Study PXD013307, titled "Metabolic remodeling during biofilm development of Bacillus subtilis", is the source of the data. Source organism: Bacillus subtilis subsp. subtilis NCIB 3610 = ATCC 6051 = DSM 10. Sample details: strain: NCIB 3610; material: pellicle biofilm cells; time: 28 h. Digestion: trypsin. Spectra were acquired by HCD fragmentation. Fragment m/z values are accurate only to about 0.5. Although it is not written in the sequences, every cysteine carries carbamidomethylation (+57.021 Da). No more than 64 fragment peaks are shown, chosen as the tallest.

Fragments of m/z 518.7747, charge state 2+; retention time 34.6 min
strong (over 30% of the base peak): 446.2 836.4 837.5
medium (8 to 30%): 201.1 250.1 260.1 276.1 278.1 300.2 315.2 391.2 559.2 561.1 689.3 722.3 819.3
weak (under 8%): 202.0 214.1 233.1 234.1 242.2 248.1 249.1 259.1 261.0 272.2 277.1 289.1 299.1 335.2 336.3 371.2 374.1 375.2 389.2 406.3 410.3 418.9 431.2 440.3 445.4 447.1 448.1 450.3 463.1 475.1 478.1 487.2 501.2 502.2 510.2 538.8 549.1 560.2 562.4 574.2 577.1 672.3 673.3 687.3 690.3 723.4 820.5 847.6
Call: SLFQDAVTR
Probability correct: 99%
PTMs: none
Theoretical neutral mass: 1035.5349 Da
Precursor error: -0.1 ppm
Intensity explained: 53%
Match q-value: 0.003
Source protein: Asparagine synthetase [glutamine-hydrolyzing] 3 (asnO, O05272)
Position in protein: 244-252
Organism: Bacillus subtilis
Measured neutral mass: 1035.535 Da
Interpreted peaks:
b2+: 201.1
y2-NH3+: 259.1
y2+: 276.1
y3+: 375.2
y4+: 446.2
y4+ iso1: 447.1
y5+: 561.1
b5-NH3+: 574.2
y6-NH3+: 672.3
y6-NH3+ iso1: 673.3
y6+: 689.3
y6+ iso1: 690.3
y7-NH3+: 819.3
y7-NH3+ iso1: 820.5
y7+: 836.4
y7+ iso1: 837.5